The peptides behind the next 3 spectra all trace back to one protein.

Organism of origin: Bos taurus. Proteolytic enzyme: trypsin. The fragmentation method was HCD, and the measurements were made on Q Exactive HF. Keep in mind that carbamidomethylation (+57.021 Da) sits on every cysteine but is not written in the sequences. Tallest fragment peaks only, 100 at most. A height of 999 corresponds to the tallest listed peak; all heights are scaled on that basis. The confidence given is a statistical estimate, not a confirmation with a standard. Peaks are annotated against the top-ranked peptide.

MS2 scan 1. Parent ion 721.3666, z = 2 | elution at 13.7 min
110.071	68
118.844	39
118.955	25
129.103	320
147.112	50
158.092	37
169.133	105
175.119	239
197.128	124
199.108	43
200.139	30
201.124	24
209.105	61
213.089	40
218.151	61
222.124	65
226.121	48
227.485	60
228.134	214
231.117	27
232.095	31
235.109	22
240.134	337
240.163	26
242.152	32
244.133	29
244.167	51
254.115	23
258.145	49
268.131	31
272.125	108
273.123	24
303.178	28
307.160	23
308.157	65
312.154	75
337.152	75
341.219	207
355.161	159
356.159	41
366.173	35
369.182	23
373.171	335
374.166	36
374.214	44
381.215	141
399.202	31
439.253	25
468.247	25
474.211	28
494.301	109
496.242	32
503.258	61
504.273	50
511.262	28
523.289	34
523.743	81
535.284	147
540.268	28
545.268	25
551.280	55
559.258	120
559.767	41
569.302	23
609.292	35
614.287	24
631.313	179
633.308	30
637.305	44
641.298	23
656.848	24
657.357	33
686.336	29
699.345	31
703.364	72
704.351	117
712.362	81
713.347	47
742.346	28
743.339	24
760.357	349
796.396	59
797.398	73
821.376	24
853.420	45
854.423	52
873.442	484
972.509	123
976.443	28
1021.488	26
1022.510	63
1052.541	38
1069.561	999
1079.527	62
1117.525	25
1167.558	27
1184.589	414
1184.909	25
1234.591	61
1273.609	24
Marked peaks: 158.092 y1-NH3+, 169.133 PV-CO internal, 175.119 y1+, 197.128 PV internal, 213.089 DP internal, 240.134 b2-H2O+, 258.145 b2+, 303.178 y2+, 312.154 DPV internal, 355.161 b3-H2O+, 373.171 b3+, 374.214 y3+, 439.253 PVLE internal, 503.258 y4+, 535.284 y9++, 551.280 b5-H2O+, 614.287 y5-NH3+, 631.313 y5+, 656.848 y11++, 712.362 parent-H2O++, 742.346 y6-H2O+, 760.357 y6+, 873.442 y7+, 972.509 y8+, 1052.541 y9-NH3+, 1069.561 y9+, 1167.558 y10-NH3+, 1184.589 y10+
Top candidate: EKDPVLEQEAQR 99%

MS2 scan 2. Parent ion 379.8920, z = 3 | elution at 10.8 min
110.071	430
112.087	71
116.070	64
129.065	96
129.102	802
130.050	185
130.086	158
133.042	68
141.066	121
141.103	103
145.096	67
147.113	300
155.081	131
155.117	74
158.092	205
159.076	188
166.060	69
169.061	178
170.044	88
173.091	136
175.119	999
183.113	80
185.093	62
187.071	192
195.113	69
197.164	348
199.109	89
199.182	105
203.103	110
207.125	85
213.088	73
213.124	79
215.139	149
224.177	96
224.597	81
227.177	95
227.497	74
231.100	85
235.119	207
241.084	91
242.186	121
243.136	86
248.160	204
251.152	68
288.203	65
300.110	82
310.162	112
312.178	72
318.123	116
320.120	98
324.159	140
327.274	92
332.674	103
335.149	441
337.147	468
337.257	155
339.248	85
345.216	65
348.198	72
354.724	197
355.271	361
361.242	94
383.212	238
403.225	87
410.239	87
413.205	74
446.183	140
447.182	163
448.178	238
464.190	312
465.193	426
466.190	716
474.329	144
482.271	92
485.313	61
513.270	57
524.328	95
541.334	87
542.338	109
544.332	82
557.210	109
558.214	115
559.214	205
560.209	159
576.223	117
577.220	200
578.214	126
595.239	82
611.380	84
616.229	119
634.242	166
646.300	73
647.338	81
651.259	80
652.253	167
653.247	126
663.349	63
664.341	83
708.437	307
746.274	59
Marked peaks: 110.071 imm H, 116.070 y2-NH3++, 129.102 y1-H2O+, 130.086 y1-NH3+, 147.113 y1+, 183.113 b2-NH3+, 248.160 y2+, 324.159 b6-NH3++, 332.674 b6++, 354.724 y6++, 361.242 y3+, 410.239 y7-H2O++, 413.205 b4-NH3+, 474.329 y4+, 611.380 y5+, 664.341 b6+, 708.437 y6+
Top candidate: KATEPHLLTK 99%

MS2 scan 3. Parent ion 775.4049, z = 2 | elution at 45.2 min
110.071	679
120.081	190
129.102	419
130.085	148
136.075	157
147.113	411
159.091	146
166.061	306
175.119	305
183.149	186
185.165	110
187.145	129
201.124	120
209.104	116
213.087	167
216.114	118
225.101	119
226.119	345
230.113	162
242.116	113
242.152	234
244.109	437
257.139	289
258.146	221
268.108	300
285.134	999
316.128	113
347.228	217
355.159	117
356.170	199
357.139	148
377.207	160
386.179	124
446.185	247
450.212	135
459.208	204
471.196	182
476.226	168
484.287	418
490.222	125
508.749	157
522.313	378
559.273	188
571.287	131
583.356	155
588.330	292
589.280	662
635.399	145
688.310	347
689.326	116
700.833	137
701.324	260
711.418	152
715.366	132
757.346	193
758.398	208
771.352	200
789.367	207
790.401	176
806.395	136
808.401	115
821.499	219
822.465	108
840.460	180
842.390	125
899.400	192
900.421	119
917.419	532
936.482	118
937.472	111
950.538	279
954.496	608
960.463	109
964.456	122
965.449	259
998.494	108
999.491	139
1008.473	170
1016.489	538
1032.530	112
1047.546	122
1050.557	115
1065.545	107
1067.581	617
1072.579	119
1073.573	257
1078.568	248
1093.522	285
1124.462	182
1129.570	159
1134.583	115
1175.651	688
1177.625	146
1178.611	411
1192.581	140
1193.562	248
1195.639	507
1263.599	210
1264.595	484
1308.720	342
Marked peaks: 110.071 imm H, 159.091 imm W, 175.119 y1+, 216.114 a2+, 244.109 b2+, 357.139 b3-H2O+, 522.313 y4+, 588.330 y10++, 635.399 y5+, 821.499 y7+, 950.538 y8+, 1175.651 y10+
Top candidate: GWMPQESVLPHLR 99%
Looks chimeric with: SDKDLETQVIQLNEQVHSLK (3+, m/z 775.41): 147.113 y1+, 347.228 y3+, 446.185 b4+, 484.287 y4+, 559.273 b5+, 583.356 y5+, 688.310 b6+, 711.418 y6+, 789.367 b7+, 840.460 y7+, 917.419 b8+, 954.496 y8+, 1016.489 b9+, 1067.581 y9+, 1129.570 b10+, 1195.639 y10+, 1308.720 y11+

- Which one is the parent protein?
  Envoplakin (EVPL, E1B9N6).